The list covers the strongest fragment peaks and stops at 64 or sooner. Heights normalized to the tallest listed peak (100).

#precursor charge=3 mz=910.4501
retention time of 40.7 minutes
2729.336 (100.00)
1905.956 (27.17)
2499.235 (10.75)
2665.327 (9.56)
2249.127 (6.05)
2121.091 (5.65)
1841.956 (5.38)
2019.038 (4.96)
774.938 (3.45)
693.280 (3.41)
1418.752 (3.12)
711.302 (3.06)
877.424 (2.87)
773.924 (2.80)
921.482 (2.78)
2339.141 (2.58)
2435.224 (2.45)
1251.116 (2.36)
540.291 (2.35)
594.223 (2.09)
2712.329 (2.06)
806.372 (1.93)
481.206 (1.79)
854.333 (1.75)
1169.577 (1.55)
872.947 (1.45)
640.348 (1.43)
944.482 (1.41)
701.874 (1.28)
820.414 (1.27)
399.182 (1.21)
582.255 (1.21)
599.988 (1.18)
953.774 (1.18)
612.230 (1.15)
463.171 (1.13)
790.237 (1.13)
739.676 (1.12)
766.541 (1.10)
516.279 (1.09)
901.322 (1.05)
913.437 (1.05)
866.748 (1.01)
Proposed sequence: VMYSETIPM[Oxidation]DKPIEARPDSHIQR
How sure: 90%
Calculated mass: 2728.3313 Da
Mass error: -1.0 ppm
Matched intensity: 78%
Backbone bonds with an ion: 9 of 22
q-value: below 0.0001
Source protein: Inter-alpha-trypsin inhibitor heavy chain H3 isoform X1 (LOC106583443, A0A1S3P657)
Precursor neutral mass: 2728.328 Da
Order taken from the database: Y3-S4, E5-T6, P8-D10, P12-E14, A15-D18, S19-R23
Fragment assignments:
2729.336 (100.00) (p)
1905.956 (27.17) (y16)
2499.235 (10.75) (y21)
2665.327 (9.56) (?)
2249.127 (6.05) (y19)
2121.091 (5.65) (?)
1841.956 (5.38) (y16-CH4SO)
2019.038 (4.96) (y17)
774.938 (3.45) (?)
693.280 (3.41) (b6-H2O)
1418.752 (3.12) (y12)
711.302 (3.06) (b6)
877.424 (2.87) (y22³⁺)
773.924 (2.80) (y13²⁺)
921.482 (2.78) (?)
2339.141 (2.58) (?)
2435.224 (2.45) (y21-CH4SO)
1251.116 (2.36) (?)
540.291 (2.35) (y9²⁺)
594.223 (2.09) (?)
2712.329 (2.06) (?)
806.372 (1.93) (b7-H2O)
481.206 (1.79) (b4)
854.333 (1.75) (?)
1169.577 (1.55) (?)
872.947 (1.45) (?)
640.348 (1.43) (y5)
944.482 (1.41) (y16-H2O²⁺)
701.874 (1.28) (?)
820.414 (1.27) (?)
399.182 (1.21) (?)
582.255 (1.21) (?)
599.988 (1.18) (?)
953.774 (1.18) (?)
612.230 (1.15) (?)
463.171 (1.13) (?)
790.237 (1.13) (?)
739.676 (1.12) (?)
766.541 (1.10) (?)
516.279 (1.09) (?)
901.322 (1.05) (?)
913.437 (1.05) (?)
866.748 (1.01) (?)

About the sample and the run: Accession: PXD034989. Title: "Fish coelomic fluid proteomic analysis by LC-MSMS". Digestion of the proteins employed trypsin. Acquired on timsTOF Pro.